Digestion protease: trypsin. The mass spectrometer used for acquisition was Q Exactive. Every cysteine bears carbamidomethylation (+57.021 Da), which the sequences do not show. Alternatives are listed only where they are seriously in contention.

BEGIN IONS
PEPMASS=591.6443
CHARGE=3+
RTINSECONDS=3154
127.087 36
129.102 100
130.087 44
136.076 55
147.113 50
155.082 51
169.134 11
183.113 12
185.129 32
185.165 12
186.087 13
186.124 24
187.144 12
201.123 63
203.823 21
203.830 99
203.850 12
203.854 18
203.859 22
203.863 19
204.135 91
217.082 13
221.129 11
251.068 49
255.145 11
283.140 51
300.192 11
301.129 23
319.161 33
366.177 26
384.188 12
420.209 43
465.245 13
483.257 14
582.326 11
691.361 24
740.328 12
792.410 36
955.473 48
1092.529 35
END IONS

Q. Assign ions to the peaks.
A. 147.113 y1 | 204.135 y2 | 319.161 y3 | 420.209 y4 | 691.361 y7 | 792.410 y8 | 955.473 y9 | 1092.529 y10 | 155.082 b2 | 283.140 b3 | 384.188 b4 | 483.257 b5 | 582.326 b6 | 129.102 y1-H2O | 130.087 y1-NH3 | 186.124 y2-H2O | 366.177 b4-H2O | 465.245 b5-H2O | 127.087 a2 | 255.145 a3 | 183.113 internal TV-H2O | 186.087 internal GQ | 201.123 internal TV | 217.082 internal TD | 300.192 internal TVV | 301.129 internal HY | 136.076 immonium Y

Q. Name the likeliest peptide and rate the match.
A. PGQTVVVHYTGTLTDGK
Probability: 99%